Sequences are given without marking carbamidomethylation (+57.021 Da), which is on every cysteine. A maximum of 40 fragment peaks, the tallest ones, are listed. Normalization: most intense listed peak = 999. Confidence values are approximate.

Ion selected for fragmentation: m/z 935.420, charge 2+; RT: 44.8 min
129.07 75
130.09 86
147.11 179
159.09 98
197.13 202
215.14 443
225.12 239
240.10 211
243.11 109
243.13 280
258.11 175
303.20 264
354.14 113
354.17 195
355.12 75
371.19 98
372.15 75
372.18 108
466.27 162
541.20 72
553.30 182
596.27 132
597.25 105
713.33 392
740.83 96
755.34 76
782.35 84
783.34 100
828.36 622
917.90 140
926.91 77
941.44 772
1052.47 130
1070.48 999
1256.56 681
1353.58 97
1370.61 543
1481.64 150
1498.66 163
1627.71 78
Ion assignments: 147.11 = y1+, 303.20 = y3+, 466.27 = y4+, 553.30 = y5+, 713.33 = y6+, 828.36 = y7+, 941.44 = y8+, 1070.48 = y9+, 1256.56 = y10+, 1370.61 = y11+, 1498.66 = y12+, 1627.71 = y13+, 243.13 = b2+, 372.18 = b3+, 130.09 = y1-NH3+, 1052.47 = y9-H2O+, 1353.58 = y11-NH3+, 1481.64 = y12-NH3+, 740.83 = y12-H2O++, 225.12 = b2-H2O+, 354.17 = b3-H2O+, 596.27 = b5-H2O+, 597.25 = b5-NH3+, 782.35 = b6-H2O+, 783.34 = b6-NH3+, 215.14 = a2+, 926.91 = precursor-NH3++, 240.10 = internal-EQ-H2O, 243.11 = internal-QN, 258.11 = internal-EQ, 354.14 = internal-EQN-H2O, 371.19 = internal-LEQ, 372.15 = internal-EQN, 159.09 = immonium W
Leading candidate: ELEQNWELDCSYGVK
Confidence in the match: very high
PTMs: only the fixed ones; Chemical formula: C81H120N20O29S; Theoretical neutral mass: 1868.8251 Da; Intensity explained: 93%; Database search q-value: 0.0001; Protein: Twitching motility protein (pilT, P74463); Species: Synechocystis sp.; Observed mass: 1868.825 Da; Stretches of unproven order: E1-L2, G13-V14

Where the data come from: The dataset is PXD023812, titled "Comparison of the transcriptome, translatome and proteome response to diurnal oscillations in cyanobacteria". The specimen is from Synechocystis sp. PCC 6803 substr. GT-I. Sample conditions: strain: PCC 6803 substrain GT-I; material: cells; medium: BG-11; setting: turbidostat photobioreactor, artificial day-night light regime, 7% CO2. The digest was prepared with trypsin. Acquired on Q Exactive HF with HCD.